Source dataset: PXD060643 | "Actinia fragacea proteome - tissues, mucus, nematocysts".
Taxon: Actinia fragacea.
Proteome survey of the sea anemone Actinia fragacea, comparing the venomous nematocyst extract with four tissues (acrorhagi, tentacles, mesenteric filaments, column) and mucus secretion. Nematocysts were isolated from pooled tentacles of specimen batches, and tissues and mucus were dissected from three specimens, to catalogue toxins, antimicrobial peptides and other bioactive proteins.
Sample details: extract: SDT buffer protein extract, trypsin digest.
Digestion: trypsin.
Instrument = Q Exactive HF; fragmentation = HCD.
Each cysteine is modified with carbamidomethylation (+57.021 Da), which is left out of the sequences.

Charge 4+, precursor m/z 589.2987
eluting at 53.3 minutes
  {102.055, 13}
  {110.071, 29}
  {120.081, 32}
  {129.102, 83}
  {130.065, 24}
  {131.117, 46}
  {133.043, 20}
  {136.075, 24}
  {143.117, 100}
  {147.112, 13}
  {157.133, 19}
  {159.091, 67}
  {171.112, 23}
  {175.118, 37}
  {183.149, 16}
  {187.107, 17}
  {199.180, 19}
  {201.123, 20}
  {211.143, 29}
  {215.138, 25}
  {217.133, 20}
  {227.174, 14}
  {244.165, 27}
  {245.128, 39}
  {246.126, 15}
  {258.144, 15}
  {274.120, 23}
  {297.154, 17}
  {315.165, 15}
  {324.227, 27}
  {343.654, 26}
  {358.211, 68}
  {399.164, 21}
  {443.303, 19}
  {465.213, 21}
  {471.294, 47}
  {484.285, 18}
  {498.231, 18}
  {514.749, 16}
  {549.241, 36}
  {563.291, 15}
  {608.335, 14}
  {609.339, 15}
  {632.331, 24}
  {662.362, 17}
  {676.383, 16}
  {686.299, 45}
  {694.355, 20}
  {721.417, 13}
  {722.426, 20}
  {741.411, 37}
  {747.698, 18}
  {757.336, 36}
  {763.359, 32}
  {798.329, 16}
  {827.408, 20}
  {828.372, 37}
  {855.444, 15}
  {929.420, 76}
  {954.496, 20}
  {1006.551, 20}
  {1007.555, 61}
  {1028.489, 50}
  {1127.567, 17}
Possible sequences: {"ICGGSLIKPDWVVTAAHCVDR": "99%"}
Molecular formula: C102H164N30O30S2
Error: -0.6 ppm
Backbone bonds with an ion: 11 of 20
From protein: Uncharacterized protein LOC116307994 (LOC116307994, A0A6P8JC88)
Position in protein: 364-384
Neutral mass: 2353.166 Da
Order not shown by the fragments: G3-I7, P9-V12, C18-D20
Peak labels: y8 (929.420), imm(W) (159.091), y9 (1028.489), y5 (686.299), y1 (175.118), y7 (828.372), y6 (757.336), y4 (549.241), y13++ (763.359), imm(H) (110.071), y5++ (343.654), b2 (274.120), int PDW (399.164), y8++ (465.213), y14++ (827.408), imm(C(cam)) (133.043), y19+++ (694.355), int PDWV (498.231), y20+++ (747.698), y9++ (514.749), a2 (246.126), int GGSL (315.165), int GSL (258.144)